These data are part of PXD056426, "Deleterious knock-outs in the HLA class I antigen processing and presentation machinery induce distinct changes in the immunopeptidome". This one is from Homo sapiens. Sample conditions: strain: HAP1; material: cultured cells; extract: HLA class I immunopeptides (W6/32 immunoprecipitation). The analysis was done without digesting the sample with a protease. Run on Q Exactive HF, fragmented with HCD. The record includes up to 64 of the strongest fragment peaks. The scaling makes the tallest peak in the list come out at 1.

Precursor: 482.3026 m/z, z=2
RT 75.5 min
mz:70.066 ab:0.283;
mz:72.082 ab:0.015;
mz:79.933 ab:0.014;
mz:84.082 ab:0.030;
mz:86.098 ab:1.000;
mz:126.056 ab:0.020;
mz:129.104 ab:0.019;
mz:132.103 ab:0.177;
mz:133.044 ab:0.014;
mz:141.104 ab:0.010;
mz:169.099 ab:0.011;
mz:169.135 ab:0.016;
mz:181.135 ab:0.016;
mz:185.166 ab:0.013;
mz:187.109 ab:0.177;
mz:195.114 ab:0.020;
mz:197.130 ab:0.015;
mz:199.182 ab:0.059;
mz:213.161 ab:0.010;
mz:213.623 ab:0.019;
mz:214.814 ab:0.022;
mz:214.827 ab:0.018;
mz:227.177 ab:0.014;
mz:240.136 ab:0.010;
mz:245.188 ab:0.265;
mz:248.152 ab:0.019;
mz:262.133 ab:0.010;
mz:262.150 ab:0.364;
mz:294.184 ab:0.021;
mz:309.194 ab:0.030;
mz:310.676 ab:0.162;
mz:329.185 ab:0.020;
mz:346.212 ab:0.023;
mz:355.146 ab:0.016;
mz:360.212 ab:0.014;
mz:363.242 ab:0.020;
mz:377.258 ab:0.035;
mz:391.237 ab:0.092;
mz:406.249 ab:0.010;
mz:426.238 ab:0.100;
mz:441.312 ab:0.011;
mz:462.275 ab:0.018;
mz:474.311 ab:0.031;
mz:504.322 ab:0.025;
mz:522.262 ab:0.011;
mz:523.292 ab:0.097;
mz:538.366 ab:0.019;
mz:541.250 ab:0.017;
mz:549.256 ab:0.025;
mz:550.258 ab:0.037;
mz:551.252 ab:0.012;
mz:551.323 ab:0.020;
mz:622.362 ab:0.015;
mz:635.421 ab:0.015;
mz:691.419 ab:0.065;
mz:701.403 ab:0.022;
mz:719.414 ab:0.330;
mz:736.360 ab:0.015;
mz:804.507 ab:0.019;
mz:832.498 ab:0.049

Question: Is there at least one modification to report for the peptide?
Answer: None to report.

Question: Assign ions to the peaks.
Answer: 70.066 [P immonium], 72.082 [V immonium], 84.082 [K-NH3 immonium], 86.098 [L/I immonium], 132.103 [y1], 141.104 [int(AP-CO)], 169.099 [int(AP)], 169.135 [int(PV-CO)], 185.166 [int(VL-CO)], 195.114 [int(PP)], 197.130 [int(PV)], 213.161 [int(VL)], 213.623 [b4++], 227.177 [y2-H2O], 240.136 [b2-H2O], 245.188 [y2], 262.150 [b5++], 294.184 [int(PPV)], 310.676 [b6++], 329.185 [b3], 360.212 [b7++], 391.237 [int(PPPV)], 426.238 [b4], 441.312 [y4], 504.322 [int(PPPVL)], 523.292 [b5], 538.366 [y5], 635.421 [y6], 691.419 [a7], 701.403 [b7-H2O], 719.414 [b7], 804.507 [a8], 832.498 [b8]

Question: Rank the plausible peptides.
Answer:
* KEAPPPVLL (confidence 0.99)